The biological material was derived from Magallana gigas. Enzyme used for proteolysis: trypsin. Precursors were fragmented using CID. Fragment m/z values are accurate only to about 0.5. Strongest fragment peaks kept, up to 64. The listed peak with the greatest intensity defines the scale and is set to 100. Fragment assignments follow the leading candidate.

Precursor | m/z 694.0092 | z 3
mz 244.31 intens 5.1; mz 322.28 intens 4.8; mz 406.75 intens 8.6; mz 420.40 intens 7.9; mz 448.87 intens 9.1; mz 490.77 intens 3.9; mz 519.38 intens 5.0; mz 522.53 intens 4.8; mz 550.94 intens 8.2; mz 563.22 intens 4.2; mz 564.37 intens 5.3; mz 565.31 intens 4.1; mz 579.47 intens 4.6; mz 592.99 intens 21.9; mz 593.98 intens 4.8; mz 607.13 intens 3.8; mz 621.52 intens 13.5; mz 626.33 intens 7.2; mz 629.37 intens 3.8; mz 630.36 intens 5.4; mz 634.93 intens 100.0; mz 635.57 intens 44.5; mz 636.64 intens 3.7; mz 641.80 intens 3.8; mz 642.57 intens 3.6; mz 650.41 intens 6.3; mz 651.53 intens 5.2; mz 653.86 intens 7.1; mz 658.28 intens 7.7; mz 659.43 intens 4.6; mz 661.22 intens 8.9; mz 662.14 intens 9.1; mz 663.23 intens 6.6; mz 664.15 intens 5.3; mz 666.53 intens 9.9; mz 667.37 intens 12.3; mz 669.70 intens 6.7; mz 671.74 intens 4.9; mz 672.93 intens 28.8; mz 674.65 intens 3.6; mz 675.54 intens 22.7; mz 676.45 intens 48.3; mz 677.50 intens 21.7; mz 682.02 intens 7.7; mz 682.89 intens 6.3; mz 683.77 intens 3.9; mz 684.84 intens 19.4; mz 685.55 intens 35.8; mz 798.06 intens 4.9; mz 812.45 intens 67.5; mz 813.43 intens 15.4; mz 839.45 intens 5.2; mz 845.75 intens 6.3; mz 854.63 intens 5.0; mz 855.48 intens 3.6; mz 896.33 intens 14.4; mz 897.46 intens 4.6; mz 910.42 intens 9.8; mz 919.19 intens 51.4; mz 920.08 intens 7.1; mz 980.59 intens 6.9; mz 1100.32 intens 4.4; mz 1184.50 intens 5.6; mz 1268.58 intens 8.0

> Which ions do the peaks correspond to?
839.45 -> y7, 420.40 -> y7++, 896.33 -> y8 +G, 448.87 -> y8++, 550.94 -> y10++ +GM[Oxidation], 1268.58 -> y12 +PA, 634.93 -> y12++, 812.45 -> b8, 406.75 -> b8++, 980.59 -> b10 +PA, 490.77 -> b10++, 519.38 -> b11++ +G, 1184.50 -> b12 +M[Oxidation], 592.99 -> b12++, 621.52 -> b13++ +G, 669.70 -> b14++ +P, 798.06 -> b16++ +QQ, 919.19 -> b18++ +NQ, 661.22 -> b14-H2O++ or b14-NH3++, 813.43 -> b8 isotope, 897.46 -> y8 isotope

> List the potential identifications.
M[Oxidation]SRPGPGIPAGM[Oxidation]GPQQNQPK
Assignment confidence: 98%